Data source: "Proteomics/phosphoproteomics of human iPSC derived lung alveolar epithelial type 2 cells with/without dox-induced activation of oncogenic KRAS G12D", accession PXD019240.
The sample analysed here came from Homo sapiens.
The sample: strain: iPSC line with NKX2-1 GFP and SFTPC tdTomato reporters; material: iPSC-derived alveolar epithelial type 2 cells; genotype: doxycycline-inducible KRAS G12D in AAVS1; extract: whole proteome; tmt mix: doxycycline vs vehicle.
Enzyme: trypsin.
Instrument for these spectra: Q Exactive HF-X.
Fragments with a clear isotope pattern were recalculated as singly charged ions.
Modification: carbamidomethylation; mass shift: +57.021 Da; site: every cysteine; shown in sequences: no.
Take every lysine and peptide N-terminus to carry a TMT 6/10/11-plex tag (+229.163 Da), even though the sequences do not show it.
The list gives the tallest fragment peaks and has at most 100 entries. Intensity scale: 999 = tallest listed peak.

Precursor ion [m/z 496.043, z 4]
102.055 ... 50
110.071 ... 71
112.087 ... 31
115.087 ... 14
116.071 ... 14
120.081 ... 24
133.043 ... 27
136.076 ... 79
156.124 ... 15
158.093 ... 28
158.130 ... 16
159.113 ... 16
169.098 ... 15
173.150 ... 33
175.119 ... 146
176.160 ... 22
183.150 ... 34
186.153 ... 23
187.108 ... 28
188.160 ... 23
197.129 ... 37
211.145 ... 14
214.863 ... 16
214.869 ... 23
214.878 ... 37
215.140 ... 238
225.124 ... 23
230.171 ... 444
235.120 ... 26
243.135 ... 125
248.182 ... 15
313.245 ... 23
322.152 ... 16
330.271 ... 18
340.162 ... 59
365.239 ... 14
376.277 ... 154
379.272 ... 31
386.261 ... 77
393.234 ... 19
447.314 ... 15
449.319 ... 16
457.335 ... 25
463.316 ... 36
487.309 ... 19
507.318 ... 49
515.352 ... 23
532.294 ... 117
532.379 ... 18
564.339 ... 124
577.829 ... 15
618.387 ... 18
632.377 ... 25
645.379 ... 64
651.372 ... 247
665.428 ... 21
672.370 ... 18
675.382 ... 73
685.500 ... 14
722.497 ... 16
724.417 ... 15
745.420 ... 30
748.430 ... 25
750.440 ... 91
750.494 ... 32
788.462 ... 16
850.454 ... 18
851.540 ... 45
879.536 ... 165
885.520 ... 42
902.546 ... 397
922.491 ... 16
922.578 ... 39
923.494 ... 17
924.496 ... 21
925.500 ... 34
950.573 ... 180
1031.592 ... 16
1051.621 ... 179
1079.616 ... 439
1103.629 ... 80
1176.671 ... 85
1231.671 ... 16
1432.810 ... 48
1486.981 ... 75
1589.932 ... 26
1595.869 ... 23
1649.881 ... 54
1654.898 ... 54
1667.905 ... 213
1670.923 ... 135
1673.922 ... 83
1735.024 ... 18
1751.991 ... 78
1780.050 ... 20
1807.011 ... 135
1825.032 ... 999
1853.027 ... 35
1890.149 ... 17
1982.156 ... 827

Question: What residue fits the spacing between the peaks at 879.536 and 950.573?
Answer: The interval measures 71.037 and matches alanine (A), residue mass 71.037.

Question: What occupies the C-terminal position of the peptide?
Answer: R = arginine.

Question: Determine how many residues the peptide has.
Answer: The peptide has 10 residues.

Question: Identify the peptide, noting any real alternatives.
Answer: YKEAEPLCKR
Confidence: 0.99

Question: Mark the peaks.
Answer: 102.055 = immonium E; 112.087 = immonium R-NH3; 133.043 = immonium C(cam); 136.076 = immonium Y; 158.093 = y1-NH3; 175.119 = y1; 230.171 = cleaved tag; 365.239 = a1; 393.234 = b1; 515.352 = y2-NH3; 532.379 = y2; 645.379 = b7^2; 675.382 = y3-NH3; 722.497 = a2; 750.494 = b2; 788.462 = y4-NH3; 851.540 = a3; 879.536 = b3; 885.520 = y5-NH3; 902.546 = y5; 922.578 = a4; 950.573 = b4; 1031.592 = y6; 1051.621 = a5; 1079.616 = b5; 1176.671 = b6; 1231.671 = y8